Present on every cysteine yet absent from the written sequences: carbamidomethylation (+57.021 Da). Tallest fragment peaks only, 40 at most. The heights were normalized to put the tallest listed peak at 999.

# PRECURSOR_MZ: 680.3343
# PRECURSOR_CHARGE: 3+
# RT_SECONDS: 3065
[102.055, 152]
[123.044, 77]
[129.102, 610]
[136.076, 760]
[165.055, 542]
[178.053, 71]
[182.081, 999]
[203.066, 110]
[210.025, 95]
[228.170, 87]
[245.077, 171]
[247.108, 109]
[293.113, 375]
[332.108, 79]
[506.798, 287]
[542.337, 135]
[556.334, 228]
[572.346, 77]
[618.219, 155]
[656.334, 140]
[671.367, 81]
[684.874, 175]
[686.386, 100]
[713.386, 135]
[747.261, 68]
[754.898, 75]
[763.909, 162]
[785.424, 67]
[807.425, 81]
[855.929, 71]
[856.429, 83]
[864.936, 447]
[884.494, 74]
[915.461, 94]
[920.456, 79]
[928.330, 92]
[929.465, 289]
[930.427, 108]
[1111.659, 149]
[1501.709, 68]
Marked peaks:
m/z 182.081: y1
m/z 928.330: y8
m/z 228.170: b2
m/z 572.346: b6
m/z 686.386: b7
m/z 506.798: b10^2
m/z 1111.659: b11
m/z 556.334: b11^2
m/z 684.874: b13^2
m/z 713.386: b14^2
m/z 763.909: b15^2
m/z 807.425: b16^2
m/z 864.936: b17^2
m/z 929.465: b18^2
m/z 293.113: y2-H2O
m/z 754.898: b15-H2O^2
m/z 855.929: b17-H2O^2
m/z 856.429: b17-NH3^2
m/z 920.456: b18-H2O^2
m/z 203.066: int SD
m/z 245.077: int DE
m/z 332.108: int SDE
m/z 618.219: int PCGTSD
m/z 102.055: immonium E
m/z 136.076: immonium Y
Top candidate: KVTATANLGRVPCGTSDEY, probability 99%
Modifications: only the fixed ones | Monoisotopic mass: 2037.9790 Da | Neutral mass: 2037.981 Da | Order not shown by the fragments: K1-V2, T3-A6, L8-R10, P12-C13

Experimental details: The biological source of the sample is Homo sapiens. Sarkosyl-insoluble filaments, HFIP disassembly, urea, reduction/alkylation, chymotrypsin digestion, STAGE-tip fractionation (5-60% MeCN), nanoLC C18, Q Exactive Plus, DDA top15. Experimental condition: material: prefrontal cortex, sarkosyl-insoluble filament extract; clinical group: FTLD-TDP type C; extract: sarkosyl-insoluble, chymotrypsin digest; fraction: 3. Peptides were produced with chymotrypsin as the protease. The measurements used Q Exactive Plus as the mass spectrometer and HCD for fragmentation.